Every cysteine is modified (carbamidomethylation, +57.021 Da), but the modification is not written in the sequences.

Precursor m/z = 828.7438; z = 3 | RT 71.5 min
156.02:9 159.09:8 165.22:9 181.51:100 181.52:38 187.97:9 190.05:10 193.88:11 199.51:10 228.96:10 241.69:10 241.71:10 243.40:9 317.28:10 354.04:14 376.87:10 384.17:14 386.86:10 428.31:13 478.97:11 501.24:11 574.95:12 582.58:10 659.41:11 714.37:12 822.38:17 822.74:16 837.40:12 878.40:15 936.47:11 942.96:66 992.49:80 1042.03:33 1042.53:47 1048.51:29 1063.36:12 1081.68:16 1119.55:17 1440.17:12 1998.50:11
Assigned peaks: 1048.51 y9; 1119.55 y10; 822.38 y14++; 942.96 y16++; 992.49 y17++; 1042.03 y18++; 501.24 b5; 384.17 b4-H2O; 822.74 parent-H2O+++; 159.09 imm. W; 1042.53 y18++ isotope
Peptide: AGSWVVLQNCHLAPSWMTALDK - 90%
Modified residues: only the fixed ones
Molecular formula: C111H170N30O31S2
Monoisotopic mass: 2483.2090 Da
Explained intensity: 44%
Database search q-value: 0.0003
Source protein: AAA+ ATPase domain-containing protein (CHLRE_16g685450v5, A0A2K3CUR8)
Species: Chlamydomonas reinhardtii
Residues the ladder does not order: A1-W4, L7-Q8, N9-L12, P14-K22

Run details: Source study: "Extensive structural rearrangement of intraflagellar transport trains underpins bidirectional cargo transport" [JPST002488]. Organism(s): Chlamydomonas reinhardtii. Sample conditions: strain: CC-4422 (dhc1b-3, mt+); genotype: dhc1b-3 temperature-sensitive dynein-2 heavy chain mutant; material: cilia; treatment: 34 °C for 10 hours, in situ DSSO cross-linking; medium: Tris-acetate-phosphate (TAP); extract: DSSO cross-linked peptides, size exclusion chromatography fraction; fraction: SEC C4. The protease here was trypsin. These spectra were measured on Orbitrap Eclipse.